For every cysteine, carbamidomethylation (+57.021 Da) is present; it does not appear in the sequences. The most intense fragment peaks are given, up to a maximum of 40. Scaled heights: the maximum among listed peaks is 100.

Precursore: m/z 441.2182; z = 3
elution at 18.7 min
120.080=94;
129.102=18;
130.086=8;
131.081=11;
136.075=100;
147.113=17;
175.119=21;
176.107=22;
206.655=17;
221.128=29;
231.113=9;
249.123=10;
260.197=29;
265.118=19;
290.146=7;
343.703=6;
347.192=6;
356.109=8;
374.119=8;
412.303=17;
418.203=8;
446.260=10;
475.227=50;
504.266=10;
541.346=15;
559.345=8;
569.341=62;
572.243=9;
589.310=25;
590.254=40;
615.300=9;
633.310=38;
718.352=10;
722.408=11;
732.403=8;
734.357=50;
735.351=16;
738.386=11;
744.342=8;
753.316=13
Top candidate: LRGIEYDGQDR
Confidence in the match: good, 90%
Formula: C55H88N18O20
Monoisotopic mass: 1320.6422 Da
Error: -7.1 ppm
Cleavages seen: 6 of 10
Peak assignments: y1+ 175.119, y2+ 290.146, y3+ 418.203, y4+ 475.227, y5+ 590.254, y6+ 753.316, b5+ 569.341, b6+ 732.403, y5-H2O+ 572.243, a5+ 541.346, immonium Y 136.075

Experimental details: Enzyme: trypsin. MS instrument: LTQ Orbitrap | fragmentation: HCD.